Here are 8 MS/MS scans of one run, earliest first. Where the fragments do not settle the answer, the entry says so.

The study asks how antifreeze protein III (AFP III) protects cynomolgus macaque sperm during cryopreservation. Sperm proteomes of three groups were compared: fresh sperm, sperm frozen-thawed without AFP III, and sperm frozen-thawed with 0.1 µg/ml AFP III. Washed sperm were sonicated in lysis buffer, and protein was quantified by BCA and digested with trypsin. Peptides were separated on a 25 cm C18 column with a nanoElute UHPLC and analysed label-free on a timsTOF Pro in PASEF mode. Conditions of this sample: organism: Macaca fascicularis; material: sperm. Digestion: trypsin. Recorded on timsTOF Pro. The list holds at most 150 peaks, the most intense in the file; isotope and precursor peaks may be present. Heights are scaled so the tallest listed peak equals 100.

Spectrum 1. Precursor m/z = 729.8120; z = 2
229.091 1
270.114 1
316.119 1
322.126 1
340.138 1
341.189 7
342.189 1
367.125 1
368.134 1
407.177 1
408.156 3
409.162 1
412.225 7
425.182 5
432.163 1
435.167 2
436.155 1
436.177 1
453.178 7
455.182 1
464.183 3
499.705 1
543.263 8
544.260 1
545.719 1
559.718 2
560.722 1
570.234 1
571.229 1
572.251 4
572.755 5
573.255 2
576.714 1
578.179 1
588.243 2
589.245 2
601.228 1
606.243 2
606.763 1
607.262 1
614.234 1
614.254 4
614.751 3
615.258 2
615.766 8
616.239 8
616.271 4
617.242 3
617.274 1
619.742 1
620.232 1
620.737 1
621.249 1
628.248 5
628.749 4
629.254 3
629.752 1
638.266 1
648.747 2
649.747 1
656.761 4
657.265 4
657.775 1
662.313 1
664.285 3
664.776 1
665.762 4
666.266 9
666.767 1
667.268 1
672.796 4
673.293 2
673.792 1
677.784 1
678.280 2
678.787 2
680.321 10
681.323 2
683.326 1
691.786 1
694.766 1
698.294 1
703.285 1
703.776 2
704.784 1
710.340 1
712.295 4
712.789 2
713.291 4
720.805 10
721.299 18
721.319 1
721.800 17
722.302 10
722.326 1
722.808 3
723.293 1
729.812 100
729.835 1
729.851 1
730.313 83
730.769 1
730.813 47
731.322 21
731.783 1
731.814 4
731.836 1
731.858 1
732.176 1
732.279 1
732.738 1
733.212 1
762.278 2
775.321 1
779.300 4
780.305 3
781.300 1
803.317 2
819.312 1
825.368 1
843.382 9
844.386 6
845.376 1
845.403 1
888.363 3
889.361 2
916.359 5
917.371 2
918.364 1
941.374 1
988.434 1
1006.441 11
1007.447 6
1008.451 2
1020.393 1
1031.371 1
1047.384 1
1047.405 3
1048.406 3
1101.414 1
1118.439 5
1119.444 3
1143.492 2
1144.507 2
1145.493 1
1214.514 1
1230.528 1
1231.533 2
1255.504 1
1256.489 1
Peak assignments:
- precursor^2, 729.81
- precursor^2 iso1, 730.31
- precursor^2 iso2, 730.81
- precursor-17^2, 721.30
- precursor-17^2 iso1, 721.80
- y(8), 1006.44
- precursor-18^2, 720.81
- precursor-17^2 iso2, 722.30
- y(6), 680.32
- y(7), 843.38
- y(5), 543.26
- b(5), 616.24
- y(10)^2, 615.77
- y(3), 341.19
- b(4), 453.18
- y(4), 412.23
- y(8) iso1, 1007.45
- y(7) iso1, 844.39
- b(7), 916.36
- y(9)^2 iso1, 572.76
- a(4), 425.18
- b(9), 1118.44
- b(10)^2, 628.25
- y(9)^2, 572.25
- b(11)^2 iso1, 657.27
- b(6), 779.30
- y(11)^2, 672.80
- b(11)^2, 656.76
- b(10)^2 iso1, 628.75
- y(10)^2 iso1, 616.27
- int. HYY, 464.18
- b(10)^2 iso2, 629.25
- b(5) iso1, 617.24
- b(8), 1047.41
- precursor-17^2 iso3, 722.81
- a(7), 888.36
- b(8) iso1, 1048.41
- b(6) iso1, 780.31
- b(9) iso1, 1119.44
- y(11)-17^2, 664.29
- a(5), 588.24
- b(4)-18, 435.17
- y(6) iso1, 681.32
- y(9), 1143.49
- b(6)-17, 762.28
- y(10) iso1, 1231.53
- y(9)^2 iso2, 573.26
- y(8) iso2, 1008.45
- a(7) iso1, 889.36
- b(9)^2, 559.72
- y(11)^2 iso1, 673.29
- a(5) iso1, 589.25
- y(10), 1230.53
- b(3), 316.12
- b(9)-17, 1101.41
- y(10)-17^2, 607.26
- b(10)^2 iso3, 629.75
- y(11)^2 iso2, 673.79
- b(4)-17, 436.16
- b(10), 1255.50
- b(2), 229.09
- b(10)-17^2, 619.74
- y(10)-18^2, 606.76
- y(3) iso1, 342.19
- int. YHM, 432.16
- int. HMA, 340.14
Peptide call: NNSHYYHMAHGK - near certain
Cleavages seen: 11 of 11
Precursor neutral mass: 1457.609 Da
Peptide ends: one end was not made by the enzyme

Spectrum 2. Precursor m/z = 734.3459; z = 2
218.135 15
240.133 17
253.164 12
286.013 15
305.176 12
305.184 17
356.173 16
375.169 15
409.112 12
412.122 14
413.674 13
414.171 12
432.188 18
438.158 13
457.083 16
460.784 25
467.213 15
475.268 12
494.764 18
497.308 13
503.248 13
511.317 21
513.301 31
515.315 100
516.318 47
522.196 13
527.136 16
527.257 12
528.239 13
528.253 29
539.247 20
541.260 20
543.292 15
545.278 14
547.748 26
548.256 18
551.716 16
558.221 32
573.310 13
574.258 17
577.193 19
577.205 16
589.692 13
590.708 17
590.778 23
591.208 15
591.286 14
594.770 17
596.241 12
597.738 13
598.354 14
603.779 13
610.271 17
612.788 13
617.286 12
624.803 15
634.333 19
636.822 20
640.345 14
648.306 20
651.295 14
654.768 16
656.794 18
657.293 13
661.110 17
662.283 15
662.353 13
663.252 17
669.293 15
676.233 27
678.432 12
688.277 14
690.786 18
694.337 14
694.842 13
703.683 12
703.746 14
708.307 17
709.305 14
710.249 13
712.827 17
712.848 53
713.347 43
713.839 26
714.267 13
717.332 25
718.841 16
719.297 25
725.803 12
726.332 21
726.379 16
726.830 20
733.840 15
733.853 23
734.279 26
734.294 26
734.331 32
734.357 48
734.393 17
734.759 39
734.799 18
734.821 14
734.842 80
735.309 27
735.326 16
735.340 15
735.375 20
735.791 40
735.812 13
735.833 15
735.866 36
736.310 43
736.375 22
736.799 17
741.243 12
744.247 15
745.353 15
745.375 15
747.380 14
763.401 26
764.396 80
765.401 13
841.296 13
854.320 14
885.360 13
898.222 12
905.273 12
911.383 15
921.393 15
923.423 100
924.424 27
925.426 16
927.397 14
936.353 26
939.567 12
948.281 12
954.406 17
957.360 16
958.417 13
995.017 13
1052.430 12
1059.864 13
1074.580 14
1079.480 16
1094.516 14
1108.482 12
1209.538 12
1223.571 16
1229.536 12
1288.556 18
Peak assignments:
- y(8), 923.42
- y(5), 515.32
- precursor^2, 734.36
- y(5) iso1, 516.32
- b(4)-17, 528.25
- y(8) iso1, 924.42
- y(7), 763.40
- b(7)-17, 936.35
- y(9)-17^2, 539.25
- int. MEK[Carbamyl], 432.19
- y(3), 305.18
- y(10), 1223.57
- y(8) iso2, 925.43
- y(7)-18, 745.38
- y(11)-17^2, 669.29
- y(9), 1094.52
- b(4), 545.28
- y(6)-64, 598.35
- b(5)-17, 688.28
- y(10)-17^2, 603.78
- y(6), 662.35
- y(5)-18, 497.31
- b(4)-18, 527.26
Peptide call: IMEK[Carbamyl]C[Carbamidomethyl]TM[Oxidation]PLTGK - very likely
Cleavages seen: 7 of 11
Precursor neutral mass: 1466.677 Da

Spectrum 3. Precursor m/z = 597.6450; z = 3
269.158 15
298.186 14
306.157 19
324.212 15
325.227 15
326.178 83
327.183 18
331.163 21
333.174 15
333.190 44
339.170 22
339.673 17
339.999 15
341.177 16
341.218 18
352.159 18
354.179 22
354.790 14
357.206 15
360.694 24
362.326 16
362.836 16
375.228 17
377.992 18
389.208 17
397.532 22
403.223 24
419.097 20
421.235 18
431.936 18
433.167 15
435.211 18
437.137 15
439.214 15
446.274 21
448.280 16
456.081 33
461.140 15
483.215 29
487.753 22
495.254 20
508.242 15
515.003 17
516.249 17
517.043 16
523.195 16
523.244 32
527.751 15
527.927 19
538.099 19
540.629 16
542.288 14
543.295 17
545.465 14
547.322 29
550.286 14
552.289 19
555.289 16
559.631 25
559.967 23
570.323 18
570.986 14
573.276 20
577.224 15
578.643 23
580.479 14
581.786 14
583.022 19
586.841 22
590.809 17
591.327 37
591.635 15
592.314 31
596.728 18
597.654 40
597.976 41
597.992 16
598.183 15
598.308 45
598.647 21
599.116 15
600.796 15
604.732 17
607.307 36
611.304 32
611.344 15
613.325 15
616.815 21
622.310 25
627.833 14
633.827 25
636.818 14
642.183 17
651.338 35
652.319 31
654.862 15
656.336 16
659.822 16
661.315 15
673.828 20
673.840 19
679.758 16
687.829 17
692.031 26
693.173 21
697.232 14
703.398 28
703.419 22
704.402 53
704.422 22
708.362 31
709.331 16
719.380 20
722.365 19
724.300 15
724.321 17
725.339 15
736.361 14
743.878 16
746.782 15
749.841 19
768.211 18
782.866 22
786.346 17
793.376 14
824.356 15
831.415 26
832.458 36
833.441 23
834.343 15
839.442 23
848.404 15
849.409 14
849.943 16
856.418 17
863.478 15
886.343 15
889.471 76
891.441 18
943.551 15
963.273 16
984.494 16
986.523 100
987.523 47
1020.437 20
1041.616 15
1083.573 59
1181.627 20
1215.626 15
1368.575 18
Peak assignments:
- y(9), 986.52
- a(5), 326.18
- y(8), 889.47
- y(10), 1083.57
- y(9) iso1, 987.52
- y(2), 333.19
- y(7), 832.46
- b(7), 611.30
- b(8), 708.36
- y(4), 547.32
- b(6), 483.22
- y(16)^3, 559.63
- y(16)^3 iso1, 559.97
- y(17)^3, 578.64
- b(5), 354.18
- y(6), 703.42
- y(3), 446.27
- b(13)^2, 573.28
- y(13)^2, 719.38
- b(7)^2, 306.16
- a(5) iso1, 327.18
- y(11)^2, 590.81
- y(15)^3, 540.63
- precursor-18^3, 591.64
- y(12)^2, 654.86
- y(10)^2, 542.29
Peptide call: GGGT[Dehydrated]VEKPPPGEGVTLWK - likely; or GGGTVE[Dehydrated]KPPPGEGVTLWK - long shot
Precursor neutral mass: 1789.913 Da

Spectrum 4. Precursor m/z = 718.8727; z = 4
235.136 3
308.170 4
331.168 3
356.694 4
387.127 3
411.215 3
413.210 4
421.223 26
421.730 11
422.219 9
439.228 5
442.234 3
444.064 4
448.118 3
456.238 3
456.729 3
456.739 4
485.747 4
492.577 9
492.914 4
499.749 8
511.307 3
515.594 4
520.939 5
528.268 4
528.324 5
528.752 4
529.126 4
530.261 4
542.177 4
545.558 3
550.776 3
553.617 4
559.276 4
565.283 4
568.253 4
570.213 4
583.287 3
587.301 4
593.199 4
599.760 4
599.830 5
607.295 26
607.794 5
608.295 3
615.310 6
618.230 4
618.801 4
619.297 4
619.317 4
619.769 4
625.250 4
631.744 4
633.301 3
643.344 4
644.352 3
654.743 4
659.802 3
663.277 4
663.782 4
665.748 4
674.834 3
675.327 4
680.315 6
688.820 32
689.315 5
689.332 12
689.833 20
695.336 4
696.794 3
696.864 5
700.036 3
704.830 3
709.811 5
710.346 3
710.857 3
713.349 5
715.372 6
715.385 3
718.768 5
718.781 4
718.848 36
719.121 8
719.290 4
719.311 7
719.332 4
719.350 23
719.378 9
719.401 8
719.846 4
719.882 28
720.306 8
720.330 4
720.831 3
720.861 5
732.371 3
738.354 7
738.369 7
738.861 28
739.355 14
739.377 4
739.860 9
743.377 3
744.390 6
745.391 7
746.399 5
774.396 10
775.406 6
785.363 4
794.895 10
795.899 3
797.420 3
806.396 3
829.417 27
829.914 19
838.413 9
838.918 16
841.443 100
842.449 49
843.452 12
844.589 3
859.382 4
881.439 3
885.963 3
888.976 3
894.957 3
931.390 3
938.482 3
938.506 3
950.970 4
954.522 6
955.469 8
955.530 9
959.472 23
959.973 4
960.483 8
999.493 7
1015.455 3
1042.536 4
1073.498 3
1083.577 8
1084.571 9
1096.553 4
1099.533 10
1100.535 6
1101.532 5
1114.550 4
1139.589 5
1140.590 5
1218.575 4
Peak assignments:
- y(7), 841.44
- y(7) iso1, 842.45
- b(13)^2, 688.82
- b(16)-18^2, 829.42
- y(7)^2, 421.22
- b(12)^2, 607.30
- b(18)^2, 959.47
- b(16)-18^2 iso1, 829.91
- b(16)^2 iso1, 838.92
- y(7) iso2, 843.45
- b(11), 1099.53
- b(8), 774.40
- b(15)^2, 794.90
- y(9) iso1, 1084.57
- y(8) iso1, 955.53
- b(16)^2, 838.41
- b(14)^3, 492.58
- y(9), 1083.58
- b(10)^2, 499.75
- b(18)^2 iso2, 960.48
- b(14)^2, 738.37
- y(6) iso1, 745.39
- b(11) iso1, 1100.54
- b(13)-17^2, 680.32
- y(6), 744.39
- y(8), 954.52
- b(8) iso1, 775.41
- b(13)^2 iso1, 689.32
- y(6) iso2, 746.40
- b(12)^2 iso1, 607.79
- b(11) iso2, 1101.53
- y(4), 528.32
- b(16)^3, 559.28
- b(18)-17^2, 950.97
- b(15)^3, 530.26
- b(18)^2 iso1, 959.97
- int. PTDRPQ, 695.34
- b(14)^3 iso1, 492.91
- y(5), 643.34
- b(9)^2 iso1, 456.74
- y(18)^3, 700.04
- b(9)^2, 456.24
- y(5) iso1, 644.35
- b(17)^2, 894.96
- b(12)^2 iso2, 608.30
- b(17)-18^2, 885.96
Peptide call: RGTLSTTGHSTNYVLSIELPTDRPQK isolated at M+1 - near certain
Cleavages seen: 15 of 25
Precursor neutral mass: 2871.462 Da (M+1 peak)

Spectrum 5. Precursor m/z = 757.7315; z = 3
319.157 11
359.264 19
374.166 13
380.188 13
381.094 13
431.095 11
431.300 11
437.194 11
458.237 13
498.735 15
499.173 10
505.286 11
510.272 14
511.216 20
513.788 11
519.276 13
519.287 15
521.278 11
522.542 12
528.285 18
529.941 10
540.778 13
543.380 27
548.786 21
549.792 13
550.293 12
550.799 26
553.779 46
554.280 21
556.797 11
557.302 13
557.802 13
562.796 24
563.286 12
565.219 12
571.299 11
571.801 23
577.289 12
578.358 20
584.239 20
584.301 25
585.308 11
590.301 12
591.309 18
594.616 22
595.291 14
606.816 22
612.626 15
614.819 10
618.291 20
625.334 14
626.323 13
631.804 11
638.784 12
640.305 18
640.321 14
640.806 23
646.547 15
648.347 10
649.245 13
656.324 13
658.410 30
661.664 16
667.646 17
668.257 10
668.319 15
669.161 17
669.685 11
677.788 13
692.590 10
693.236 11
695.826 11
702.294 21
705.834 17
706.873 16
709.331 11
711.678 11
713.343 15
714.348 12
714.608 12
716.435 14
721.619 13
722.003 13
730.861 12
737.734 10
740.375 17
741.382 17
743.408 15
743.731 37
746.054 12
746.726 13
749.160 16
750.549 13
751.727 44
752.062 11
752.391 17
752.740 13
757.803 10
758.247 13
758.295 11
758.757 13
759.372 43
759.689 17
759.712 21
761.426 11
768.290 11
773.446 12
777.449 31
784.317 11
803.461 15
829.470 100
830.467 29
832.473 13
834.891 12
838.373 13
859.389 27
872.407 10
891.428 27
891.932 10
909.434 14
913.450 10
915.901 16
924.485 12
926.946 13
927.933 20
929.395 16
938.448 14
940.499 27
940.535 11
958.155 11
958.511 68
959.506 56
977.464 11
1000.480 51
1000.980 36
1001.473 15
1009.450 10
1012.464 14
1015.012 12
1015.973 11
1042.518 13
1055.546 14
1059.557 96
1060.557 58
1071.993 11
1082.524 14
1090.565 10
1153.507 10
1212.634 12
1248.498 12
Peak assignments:
- y(8), 829.47
- y(10), 1059.56
- y(9), 958.51
- y(10) iso1, 1060.56
- y(9) iso1, 959.51
- precursor-18^3, 751.73
- b(6), 777.45
- y(6), 658.41
- y(8) iso1, 830.47
- y(9)-18, 940.50
- y(5), 543.38
- b(10)^2, 606.82
- y(3), 359.26
- precursor-18^3 iso2, 752.39
- b(12)-17^2, 713.34
- y(11)-18^2 iso1, 557.30
- y(11)-18^2 iso2, 557.80
- int. IHE, 380.19
- int. NSAT, 374.17
- b(8)-17^2, 519.28
- b(10), 1212.63
- y(10)-18^2, 521.28
- b(9)^2, 571.30
- y(11)-18^2, 556.80
- precursor-18^3 iso1, 752.06
Peptide call: IIIHEK[Carbamyl]YNSATEGNDIALVK - long shot
Precursor neutral mass: 2270.173 Da

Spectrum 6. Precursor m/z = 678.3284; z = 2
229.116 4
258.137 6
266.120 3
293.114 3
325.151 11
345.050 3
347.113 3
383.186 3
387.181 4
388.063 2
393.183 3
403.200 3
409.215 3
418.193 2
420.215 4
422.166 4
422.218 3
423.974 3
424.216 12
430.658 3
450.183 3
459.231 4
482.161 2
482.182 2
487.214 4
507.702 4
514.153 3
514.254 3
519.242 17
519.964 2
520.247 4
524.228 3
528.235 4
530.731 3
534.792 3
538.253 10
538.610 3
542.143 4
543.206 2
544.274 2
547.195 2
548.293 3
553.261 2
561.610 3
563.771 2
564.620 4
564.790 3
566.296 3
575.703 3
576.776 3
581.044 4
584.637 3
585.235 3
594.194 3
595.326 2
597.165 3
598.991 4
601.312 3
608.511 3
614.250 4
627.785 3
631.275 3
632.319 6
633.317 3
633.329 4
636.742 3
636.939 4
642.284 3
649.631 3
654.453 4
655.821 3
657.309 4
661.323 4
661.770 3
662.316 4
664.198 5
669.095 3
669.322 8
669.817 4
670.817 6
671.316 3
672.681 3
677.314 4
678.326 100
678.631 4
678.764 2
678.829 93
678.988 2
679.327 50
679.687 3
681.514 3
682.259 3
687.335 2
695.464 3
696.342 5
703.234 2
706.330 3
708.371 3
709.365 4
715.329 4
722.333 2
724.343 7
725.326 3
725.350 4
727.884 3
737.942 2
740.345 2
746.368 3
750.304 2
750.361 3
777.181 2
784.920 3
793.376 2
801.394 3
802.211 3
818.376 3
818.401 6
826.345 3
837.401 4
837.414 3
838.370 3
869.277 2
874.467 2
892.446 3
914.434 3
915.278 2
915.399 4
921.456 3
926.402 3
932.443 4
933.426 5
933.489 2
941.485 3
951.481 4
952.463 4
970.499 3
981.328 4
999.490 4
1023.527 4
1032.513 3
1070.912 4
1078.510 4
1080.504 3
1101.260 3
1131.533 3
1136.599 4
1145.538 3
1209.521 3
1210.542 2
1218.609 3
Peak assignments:
- precursor^2, 678.33
- precursor^2 iso1, 678.83
- precursor^2 iso2, 679.33
- y(4), 519.24
- b(4), 424.22
- b(3), 325.15
- b(5), 538.25
- precursor-18^2, 669.32
- b(6), 724.34
- y(6), 818.40
- y(5), 632.32
- a(6), 696.34
- y(3)-18, 387.18
- y(7), 932.44
- y(4) iso1, 520.25
- b(8), 951.48
- b(6) iso1, 725.35
- y(7)-17, 915.40
- b(7), 837.41
- b(6)-18, 706.33
- y(7)-18, 914.43
- y(5) iso1, 633.32
- b(9), 1080.50
Peptide call: QD[Dehydrated]VVNWLNEEK - very likely
Cleavages seen: 7 of 10
Precursor neutral mass: 1354.642 Da

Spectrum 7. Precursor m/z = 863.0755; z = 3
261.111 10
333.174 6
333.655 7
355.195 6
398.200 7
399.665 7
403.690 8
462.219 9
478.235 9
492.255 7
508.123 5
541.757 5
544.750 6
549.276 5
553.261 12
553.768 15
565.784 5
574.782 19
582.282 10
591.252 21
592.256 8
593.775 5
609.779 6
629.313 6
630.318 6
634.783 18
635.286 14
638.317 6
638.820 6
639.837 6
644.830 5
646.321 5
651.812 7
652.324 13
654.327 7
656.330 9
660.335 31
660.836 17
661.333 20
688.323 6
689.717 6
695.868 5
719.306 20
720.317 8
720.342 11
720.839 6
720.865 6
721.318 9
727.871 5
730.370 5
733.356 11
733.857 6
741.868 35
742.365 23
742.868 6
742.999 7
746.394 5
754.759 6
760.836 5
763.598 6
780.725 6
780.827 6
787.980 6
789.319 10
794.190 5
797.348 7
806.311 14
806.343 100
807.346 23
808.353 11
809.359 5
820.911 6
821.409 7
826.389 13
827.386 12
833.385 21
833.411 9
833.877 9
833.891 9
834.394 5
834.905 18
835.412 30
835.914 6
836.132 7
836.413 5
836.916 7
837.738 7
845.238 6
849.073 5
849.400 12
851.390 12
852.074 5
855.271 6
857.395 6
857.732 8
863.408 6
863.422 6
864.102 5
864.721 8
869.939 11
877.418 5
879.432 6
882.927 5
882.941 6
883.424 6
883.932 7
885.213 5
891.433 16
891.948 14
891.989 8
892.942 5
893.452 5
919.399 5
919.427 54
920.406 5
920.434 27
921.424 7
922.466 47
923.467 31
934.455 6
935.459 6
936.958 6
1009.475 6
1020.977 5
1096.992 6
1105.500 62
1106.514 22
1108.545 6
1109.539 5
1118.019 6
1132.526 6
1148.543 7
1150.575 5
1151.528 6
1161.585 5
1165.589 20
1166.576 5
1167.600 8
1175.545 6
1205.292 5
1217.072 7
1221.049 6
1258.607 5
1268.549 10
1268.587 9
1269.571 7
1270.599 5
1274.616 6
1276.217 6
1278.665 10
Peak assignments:
- y(7), 806.34
- y(9), 1105.50
- y(8), 919.43
- b(9), 922.47
- b(13)^2, 741.87
- b(9) iso1, 923.47
- b(12)^2, 660.34
- b(14)^2 iso1, 835.41
- y(8) iso1, 920.43
- b(13)^2 iso1, 742.37
- y(7) iso1, 807.35
- y(13)^2, 833.39
- y(5), 591.25
- b(12)^2 iso2, 661.33
- y(6), 719.31
- b(11)^2, 574.78
- y(10)^2, 634.78
- b(14)^2, 834.91
- b(12)^2 iso1, 660.84
- b(15)^2, 891.43
- y(10)^2 iso1, 635.29
- b(14)-17^2, 826.39
- y(9)^2, 553.26
- b(13)-17^2, 733.36
- y(11)^2, 720.34
- y(7) iso2, 808.35
- y(7)-17, 789.32
- y(4), 462.22
- y(13)^2 iso1, 833.89
- y(10), 1268.59
- y(5) iso1, 592.26
- precursor-17^3 iso1, 857.73
- b(12)-17^2, 651.81
- int. PEK[Carbamyl], 398.20
- int. PISGH, 492.26
- y(20)^2, 1217.07
- b(11), 1148.54
- b(15)-17^2, 882.94
- b(14)^2 iso2, 835.91
- precursor-17^3, 857.40
- b(13)^2 iso2, 742.87
- b(21)^2, 1221.05
- y(19)-18^2, 1151.53
- y(3), 333.17
- y(9)-17^2, 544.75
- y(11)^2 iso1, 720.84
- b(13)-17^2 iso1, 733.86
- b(4), 355.20
- y(7) iso3, 809.36
- b(11)-18^2, 565.78
- y(13)^2 iso2, 834.39
- b(14)^2 iso3, 836.41
- b(6), 549.28
- b(7), 646.32
Peptide call: GPISGHPYLPEK[Carbamyl]YWLSQEEADK - very likely
Cleavages seen: 15 of 21
Precursor neutral mass: 2586.205 Da

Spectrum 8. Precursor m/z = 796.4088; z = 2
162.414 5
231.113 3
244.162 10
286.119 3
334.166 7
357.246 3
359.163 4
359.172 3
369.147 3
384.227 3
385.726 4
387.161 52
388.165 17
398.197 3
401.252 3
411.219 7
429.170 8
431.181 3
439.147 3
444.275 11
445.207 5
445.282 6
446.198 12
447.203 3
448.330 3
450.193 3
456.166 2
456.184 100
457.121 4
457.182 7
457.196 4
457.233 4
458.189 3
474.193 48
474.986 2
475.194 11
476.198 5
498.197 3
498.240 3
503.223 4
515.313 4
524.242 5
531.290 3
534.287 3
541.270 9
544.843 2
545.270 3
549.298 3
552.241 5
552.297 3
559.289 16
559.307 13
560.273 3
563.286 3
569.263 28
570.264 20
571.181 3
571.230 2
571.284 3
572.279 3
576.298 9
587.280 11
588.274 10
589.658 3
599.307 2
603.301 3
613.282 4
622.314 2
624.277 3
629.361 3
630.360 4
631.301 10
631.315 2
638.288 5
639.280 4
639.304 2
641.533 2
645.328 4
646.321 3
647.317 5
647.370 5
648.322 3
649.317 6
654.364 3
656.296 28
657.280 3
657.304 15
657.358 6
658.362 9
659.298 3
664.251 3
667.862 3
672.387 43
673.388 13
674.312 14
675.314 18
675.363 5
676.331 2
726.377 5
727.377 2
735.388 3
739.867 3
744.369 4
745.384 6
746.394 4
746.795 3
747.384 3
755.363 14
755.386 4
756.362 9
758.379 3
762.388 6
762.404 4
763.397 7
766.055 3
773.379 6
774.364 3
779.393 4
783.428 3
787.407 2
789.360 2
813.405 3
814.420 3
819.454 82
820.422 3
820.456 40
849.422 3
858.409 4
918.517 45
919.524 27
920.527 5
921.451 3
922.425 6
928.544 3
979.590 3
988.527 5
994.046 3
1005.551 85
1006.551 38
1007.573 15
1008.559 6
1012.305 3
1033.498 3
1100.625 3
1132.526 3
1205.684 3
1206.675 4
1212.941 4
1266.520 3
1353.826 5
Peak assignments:
- b(4)-18, 456.18
- y(9), 1005.55
- y(7), 819.45
- b(3), 387.16
- b(4), 474.19
- y(8), 918.52
- y(6), 672.39
- y(7) iso1, 820.46
- y(9) iso1, 1006.55
- b(6)-18, 656.30
- b(5)-18, 569.26
- y(8) iso1, 919.52
- b(5)-18 iso1, 570.26
- b(3) iso1, 388.17
- b(6)-18 iso1, 657.30
- b(6), 674.31
- b(7)-18, 755.36
- y(5), 559.31
- y(6) iso1, 673.39
- a(4), 446.20
- y(4), 444.28
- b(5), 587.28
- b(4) iso1, 475.19
- y(2), 244.16
- y(12)-18^2, 658.36
- b(7)-18 iso1, 756.36
- a(7), 745.38
- b(7), 773.38
- y(4) iso1, 445.28
- y(9)-17, 988.53
- y(8) iso2, 920.53
- b(4) iso2, 476.20
- y(3), 357.25
- b(3)-18, 369.15
- a(2), 231.11
- y(6)-18, 654.36
- y(10)-18, 1100.63
- a(4) iso1, 447.20
- b(6)-17, 657.28
- a(3), 359.17
- y(11), 1205.68
- precursor-18^2, 787.41
Peptide call: [Glu->pyro-Glu]-EFQSLSVFIDSIPK - likely
Precursor neutral mass: 1590.803 Da